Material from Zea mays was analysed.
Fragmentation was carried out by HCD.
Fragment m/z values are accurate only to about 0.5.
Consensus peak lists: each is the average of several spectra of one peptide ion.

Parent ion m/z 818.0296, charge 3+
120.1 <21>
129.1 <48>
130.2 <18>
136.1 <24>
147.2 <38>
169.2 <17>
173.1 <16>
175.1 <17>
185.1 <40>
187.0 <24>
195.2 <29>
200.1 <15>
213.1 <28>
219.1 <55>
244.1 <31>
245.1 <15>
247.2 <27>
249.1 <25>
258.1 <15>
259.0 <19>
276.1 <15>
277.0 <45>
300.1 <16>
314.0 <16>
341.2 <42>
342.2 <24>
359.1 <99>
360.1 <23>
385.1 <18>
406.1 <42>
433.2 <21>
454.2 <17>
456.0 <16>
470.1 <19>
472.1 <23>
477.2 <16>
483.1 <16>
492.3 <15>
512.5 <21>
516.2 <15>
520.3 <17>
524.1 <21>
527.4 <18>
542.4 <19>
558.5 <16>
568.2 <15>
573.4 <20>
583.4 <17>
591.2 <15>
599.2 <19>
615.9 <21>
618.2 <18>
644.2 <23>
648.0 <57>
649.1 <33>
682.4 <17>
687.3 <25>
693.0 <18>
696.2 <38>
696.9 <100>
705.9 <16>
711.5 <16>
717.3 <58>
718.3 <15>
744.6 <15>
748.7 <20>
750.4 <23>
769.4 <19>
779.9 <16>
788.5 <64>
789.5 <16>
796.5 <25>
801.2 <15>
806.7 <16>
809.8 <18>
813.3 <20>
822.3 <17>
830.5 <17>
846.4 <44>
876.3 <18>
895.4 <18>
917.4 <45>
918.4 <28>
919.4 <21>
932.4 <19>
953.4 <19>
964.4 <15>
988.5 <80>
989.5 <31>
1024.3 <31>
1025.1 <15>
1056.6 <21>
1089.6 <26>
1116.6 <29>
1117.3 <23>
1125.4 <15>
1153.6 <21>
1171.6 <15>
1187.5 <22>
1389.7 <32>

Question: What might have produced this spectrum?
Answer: M(+15.99)EEADATLPDKM(+15.99)EEADATLPDK (firm, 99%)

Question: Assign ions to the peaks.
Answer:
* 359.1 = y3
* 988.5 = y18(2+)
* 788.5 = y14(2+)
* 129.1 = y1-H2O
* 277.0 = b2
* 406.1 = b3
* 147.2 = y1
* 1024.3 = y19(2+)
* 1089.6 = b10
* 249.1 = a2
* 360.1 = y3 13C
* 644.2 = y6
* 472.1 = y4
* 120.1 = a1
* 573.4 = y5
* 813.3 = y8-NH3
* 259.0 = b2-H2O
* 618.2 = y11(2+)
* 895.4 = y16(2+)
* 682.4 = y12(2+)
* 454.2 = y4-H2O
* 830.5 = y8
* 477.2 = b4

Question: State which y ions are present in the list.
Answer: y1, y3, y4, y5, y6, y8, y11, y12, y14, y16, y18 and y19.

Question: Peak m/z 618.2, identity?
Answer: The peak at m/z 618.2 is y11(2+): the last 11 residues (MEEADATLPDK), charge 2+.

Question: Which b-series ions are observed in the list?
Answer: b2, b3, b4 and b10.